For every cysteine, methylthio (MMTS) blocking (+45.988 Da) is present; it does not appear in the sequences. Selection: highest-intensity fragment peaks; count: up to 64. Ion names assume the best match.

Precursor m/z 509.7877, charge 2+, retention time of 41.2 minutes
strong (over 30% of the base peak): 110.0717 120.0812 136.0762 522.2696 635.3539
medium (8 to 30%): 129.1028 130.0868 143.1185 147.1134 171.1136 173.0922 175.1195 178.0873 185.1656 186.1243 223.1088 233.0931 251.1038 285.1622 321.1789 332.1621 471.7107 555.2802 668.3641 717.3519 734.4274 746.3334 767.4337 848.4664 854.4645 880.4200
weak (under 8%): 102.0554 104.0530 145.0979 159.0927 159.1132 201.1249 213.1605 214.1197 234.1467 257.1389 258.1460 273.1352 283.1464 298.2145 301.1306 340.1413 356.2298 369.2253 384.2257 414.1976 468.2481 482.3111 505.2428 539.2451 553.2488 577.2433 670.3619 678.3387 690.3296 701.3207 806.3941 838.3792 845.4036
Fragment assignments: y1 = 175.12, y4 = 522.27, y5 = 635.35, y6 = 734.43, y7 = 848.47, b2 = 171.11, b4 = 384.23, y4-NH3 = 505.24, a2 = 143.12, a4 = 356.23, imm Y = 136.08
Sequences that fit: {"GINVLPSYR": "99%"}
PTMs: none
Molecular formula: C46H75N13O13
Calculated monoisotopic mass: 1017.5607 Da
Intensity explained: 29%
Bonds covered: 5 of 8
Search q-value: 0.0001
From protein: Ribosome assembly protein RSM22, mitochondrial (RSM22, P36056)
Order not shown by the fragments: G1-I2, P6-Y8
Probable second peptide in the scan: YSVISFSSK, 2+, precursor 509.27. Ions: y1 = 147.11, y2 = 234.15, b2 = 251.10, y3 = 321.18, y4 = 468.25, y5 = 555.28, y6 = 668.36, y7 = 767.43, y8 = 854.46

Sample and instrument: Source organism: Saccharomyces cerevisiae. Sample conditions: material: mitochondria; method: Orbitrap Exploris 480, DDA positive mode. For digestion, trypsin was used.